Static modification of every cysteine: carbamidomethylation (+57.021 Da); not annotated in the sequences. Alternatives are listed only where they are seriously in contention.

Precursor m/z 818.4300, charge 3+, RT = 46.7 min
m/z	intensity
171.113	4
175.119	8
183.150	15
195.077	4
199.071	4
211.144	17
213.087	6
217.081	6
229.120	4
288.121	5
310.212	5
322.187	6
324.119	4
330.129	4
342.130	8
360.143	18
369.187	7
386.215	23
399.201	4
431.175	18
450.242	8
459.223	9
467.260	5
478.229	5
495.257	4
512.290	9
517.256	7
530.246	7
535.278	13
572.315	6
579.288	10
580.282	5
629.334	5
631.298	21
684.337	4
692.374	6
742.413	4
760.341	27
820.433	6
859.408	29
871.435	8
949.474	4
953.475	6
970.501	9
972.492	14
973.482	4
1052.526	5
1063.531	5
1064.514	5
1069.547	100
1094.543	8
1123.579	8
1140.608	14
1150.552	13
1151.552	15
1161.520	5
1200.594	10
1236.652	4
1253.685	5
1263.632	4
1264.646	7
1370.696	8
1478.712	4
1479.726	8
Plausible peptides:
1. LGNNLPFDVIGLMPLVENMPGGR | firm, 99%
Molecular formula: C109H177N29O31S2
Intensity explained: 64%
Bond coverage: 16 of 22
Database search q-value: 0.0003
Protein: Cytosol aminopeptidase (M513_04523, A0A085N619)
Residues: 329-351
Organism: Trichuris suis
Measured neutral mass: 2452.268 Da
Peak assignments: 171.11 b2, 175.12 y1, 183.15 LP-CO internal, 211.14 LP internal, 229.12 VE internal, 310.21 PLV internal, 369.19 y4-NH3, 386.22 y4, 399.20 b4, 459.22 PFDV internal, 495.26 b5-NH3, 512.29 b5, 517.26 y5, 535.28 y10^2, 629.33 PFDVIG internal, 631.30 y6, 684.34 PLVENM internal, 760.34 y7, 859.41 y8, 871.44 b8, 953.48 b9-NH3, 970.50 b9, 972.49 y9, 1052.53 y10-NH3, 1069.55 y10, 1123.58 b11-NH3, 1140.61 b11, 1200.59 y11, 1236.65 b12-NH3, 1253.69 b12, 1370.70 y13

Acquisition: Organism of origin: Trichuris suis. The peptides result from digestion with trypsin. The experiment used Q Exactive as its mass spectrometer.